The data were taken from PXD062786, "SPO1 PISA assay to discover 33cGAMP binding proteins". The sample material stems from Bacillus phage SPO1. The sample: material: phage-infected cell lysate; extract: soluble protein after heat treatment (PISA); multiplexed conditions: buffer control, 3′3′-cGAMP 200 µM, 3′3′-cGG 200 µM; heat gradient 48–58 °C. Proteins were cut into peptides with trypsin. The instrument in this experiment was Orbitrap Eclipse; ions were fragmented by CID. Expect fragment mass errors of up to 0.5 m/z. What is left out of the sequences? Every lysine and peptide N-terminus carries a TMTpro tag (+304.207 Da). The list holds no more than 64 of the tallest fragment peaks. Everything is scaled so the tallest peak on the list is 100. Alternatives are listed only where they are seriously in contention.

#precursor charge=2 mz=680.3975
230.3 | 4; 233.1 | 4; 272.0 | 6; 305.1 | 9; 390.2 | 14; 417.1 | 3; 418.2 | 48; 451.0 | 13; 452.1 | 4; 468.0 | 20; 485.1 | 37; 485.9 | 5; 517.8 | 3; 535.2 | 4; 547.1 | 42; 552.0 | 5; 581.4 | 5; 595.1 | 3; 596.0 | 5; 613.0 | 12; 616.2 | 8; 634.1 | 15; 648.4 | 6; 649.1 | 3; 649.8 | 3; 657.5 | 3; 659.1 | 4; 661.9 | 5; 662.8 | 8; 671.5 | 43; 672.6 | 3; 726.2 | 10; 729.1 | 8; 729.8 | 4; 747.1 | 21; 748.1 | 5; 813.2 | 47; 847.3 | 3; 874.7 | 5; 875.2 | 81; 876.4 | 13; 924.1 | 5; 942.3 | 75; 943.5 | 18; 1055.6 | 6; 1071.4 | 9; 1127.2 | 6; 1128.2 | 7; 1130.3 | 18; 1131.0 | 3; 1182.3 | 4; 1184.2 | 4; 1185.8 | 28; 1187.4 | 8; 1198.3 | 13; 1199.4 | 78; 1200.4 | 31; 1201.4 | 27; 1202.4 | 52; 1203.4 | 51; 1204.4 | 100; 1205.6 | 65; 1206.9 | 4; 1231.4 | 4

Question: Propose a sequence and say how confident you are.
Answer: IESIQPVNR
Assignment confidence: 0.99

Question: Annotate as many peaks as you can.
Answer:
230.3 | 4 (none); 233.1 | 4 (none); 272.0 | 6 (none); 305.1 | 9 (none); 390.2 | 14 (a1+); 417.1 | 3 (none); 418.2 | 48 (b1+); 451.0 | 13 (none); 452.1 | 4 (none); 468.0 | 20 (y4-NH3+); 485.1 | 37 (y4+); 485.9 | 5 (y4+ iso1); 517.8 | 3 (none); 535.2 | 4 (none); 547.1 | 42 (b2+); 552.0 | 5 (none); 581.4 | 5 (none); 595.1 | 3 (y5-H2O+); 596.0 | 5 (none); 613.0 | 12 (y5+); 616.2 | 8 (b3-H2O+); 634.1 | 15 (b3+); 648.4 | 6 (none); 649.1 | 3 (none); 649.8 | 3 (none); 657.5 | 3 (none); 659.1 | 4 (none); 661.9 | 5 (none); 662.8 | 8 (none); 671.5 | 43 (p-H2O++); 672.6 | 3 (none); 726.2 | 10 (y6+); 729.1 | 8 (b4-H2O+); 729.8 | 4 (none); 747.1 | 21 (b4+); 748.1 | 5 (b4+ iso1); 813.2 | 47 (y7+); 847.3 | 3 (a5+); 874.7 | 5 (none); 875.2 | 81 (b5+); 876.4 | 13 (b5+ iso1); 924.1 | 5 (none); 942.3 | 75 (y8+); 943.5 | 18 (none); 1055.6 | 6 (none); 1071.4 | 9 (b7+); 1127.2 | 6 (none); 1128.2 | 7 (none); 1130.3 | 18 (none); 1131.0 | 3 (none); 1182.3 | 4 (none); 1184.2 | 4 (none); 1185.8 | 28 (none); 1187.4 | 8 (none); 1198.3 | 13 (none); 1199.4 | 78 (none); 1200.4 | 31 (none); 1201.4 | 27 (none); 1202.4 | 52 (none); 1203.4 | 51 (none); 1204.4 | 100 (none); 1205.6 | 65 (none); 1206.9 | 4 (none); 1231.4 | 4 (none)

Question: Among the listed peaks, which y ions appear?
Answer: y4, y5, y6, y7 and y8.

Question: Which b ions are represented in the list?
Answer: b1, b2, b3, b4, b5 and b7.